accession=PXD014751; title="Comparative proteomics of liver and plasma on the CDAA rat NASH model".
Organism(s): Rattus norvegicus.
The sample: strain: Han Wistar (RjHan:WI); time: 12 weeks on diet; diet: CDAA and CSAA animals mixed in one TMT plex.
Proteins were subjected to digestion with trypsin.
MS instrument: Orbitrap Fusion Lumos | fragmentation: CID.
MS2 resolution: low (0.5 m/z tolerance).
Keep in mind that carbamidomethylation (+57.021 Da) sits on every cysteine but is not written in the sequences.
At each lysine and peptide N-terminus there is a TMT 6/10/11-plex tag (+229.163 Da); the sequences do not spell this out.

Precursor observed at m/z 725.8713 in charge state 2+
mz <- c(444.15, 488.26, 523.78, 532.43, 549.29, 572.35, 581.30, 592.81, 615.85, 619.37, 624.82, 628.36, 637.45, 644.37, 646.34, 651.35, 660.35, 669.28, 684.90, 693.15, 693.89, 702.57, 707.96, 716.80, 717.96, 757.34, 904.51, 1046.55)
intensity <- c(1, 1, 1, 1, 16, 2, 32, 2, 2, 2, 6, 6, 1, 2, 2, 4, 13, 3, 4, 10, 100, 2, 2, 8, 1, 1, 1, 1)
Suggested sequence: REELM[Oxidation]AADSAL, probability 99%
Modifications: oxidation on M5
Intensity explained: 70%
Bond coverage: 4 of 10
Organism: Rattus norvegicus
Measured neutral mass: 1449.728 Da
Peak identities: b8^2 = 581.30; b9^2 = 624.82; b10^2 = 660.35; y7 = 693.89; precursor-H2O^2 = 716.80